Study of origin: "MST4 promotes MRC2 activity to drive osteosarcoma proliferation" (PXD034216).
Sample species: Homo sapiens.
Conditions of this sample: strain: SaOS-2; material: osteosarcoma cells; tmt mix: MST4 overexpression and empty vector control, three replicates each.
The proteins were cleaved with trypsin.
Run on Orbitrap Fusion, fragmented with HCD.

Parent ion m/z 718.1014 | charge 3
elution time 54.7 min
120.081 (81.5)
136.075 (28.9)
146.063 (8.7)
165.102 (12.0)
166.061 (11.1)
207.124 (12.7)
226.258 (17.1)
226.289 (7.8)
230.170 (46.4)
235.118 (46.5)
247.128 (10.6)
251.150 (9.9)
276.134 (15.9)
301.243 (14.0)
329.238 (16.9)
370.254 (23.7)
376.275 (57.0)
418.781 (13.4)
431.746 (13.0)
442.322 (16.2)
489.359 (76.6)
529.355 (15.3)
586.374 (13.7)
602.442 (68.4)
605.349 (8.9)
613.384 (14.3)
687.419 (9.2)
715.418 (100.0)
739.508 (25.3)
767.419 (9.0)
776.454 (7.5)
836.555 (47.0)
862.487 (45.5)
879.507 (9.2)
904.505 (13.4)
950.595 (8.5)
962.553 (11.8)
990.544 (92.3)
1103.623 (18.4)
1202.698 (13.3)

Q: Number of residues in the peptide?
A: The peptide is 15 residues long.

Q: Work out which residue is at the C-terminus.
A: The residue is lysine (K).

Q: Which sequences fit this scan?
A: (tmt)-VLSGEFQIVNPHLLK(tmt), confident

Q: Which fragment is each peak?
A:
715.418  b5
990.544  b7
120.081  F immonium
489.359  y2
602.442  y3
376.275  y1
836.555  y5
235.118  int PH
230.170  tag ion
862.487  b6
739.508  y4
370.254  y4^2+
1103.623  b8
329.238  b1
442.322  b2
276.134  int FQ
529.355  b3
301.243  a1
586.374  b4
418.781  y5^2+
1202.698  b9
207.124  int PH-CO
962.553  a7
251.150  int HL
687.419  a5
767.419  b12-NH3^2+
950.595  y6

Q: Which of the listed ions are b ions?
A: b1, b2, b3, b4, b5, b6, b7, b8 and b9.